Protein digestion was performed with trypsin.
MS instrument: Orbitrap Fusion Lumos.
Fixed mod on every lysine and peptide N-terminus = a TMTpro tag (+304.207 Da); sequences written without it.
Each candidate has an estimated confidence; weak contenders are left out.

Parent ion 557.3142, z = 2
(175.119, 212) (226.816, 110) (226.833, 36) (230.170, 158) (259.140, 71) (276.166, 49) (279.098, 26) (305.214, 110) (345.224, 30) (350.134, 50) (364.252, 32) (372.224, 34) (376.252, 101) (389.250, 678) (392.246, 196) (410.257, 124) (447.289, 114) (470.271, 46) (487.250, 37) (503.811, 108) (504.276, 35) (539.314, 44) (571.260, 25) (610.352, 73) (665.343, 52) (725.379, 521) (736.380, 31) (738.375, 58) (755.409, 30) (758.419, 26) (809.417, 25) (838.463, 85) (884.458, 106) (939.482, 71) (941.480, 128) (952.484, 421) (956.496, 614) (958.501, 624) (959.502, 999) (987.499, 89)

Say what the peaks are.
[(175.119, "y1 +R"), (276.166, "y2 +T"), (389.250, "y3 +L"), (504.276, "y4 +D"), (738.375, "y6 +AY"), (376.252, "b1 +A"), (447.289, "b2 +A"), (610.352, "b3 +Y"), (725.379, "b4 +D"), (838.463, "b5 +L"), (259.140, "y2-NH3"), (372.224, "y3-NH3"), (487.250, "y4-NH3"), (350.134, "internal AYD"), (305.214, "intact tag")]

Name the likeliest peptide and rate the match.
{"AAYDLTR": "99%"}

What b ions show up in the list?
b1, b2, b3, b4 and b5.

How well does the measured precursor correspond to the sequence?
Calculation gives m/z 557.3148, hence an error of -1.1 ppm.

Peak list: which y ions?
y1, y2, y3, y4 and y6.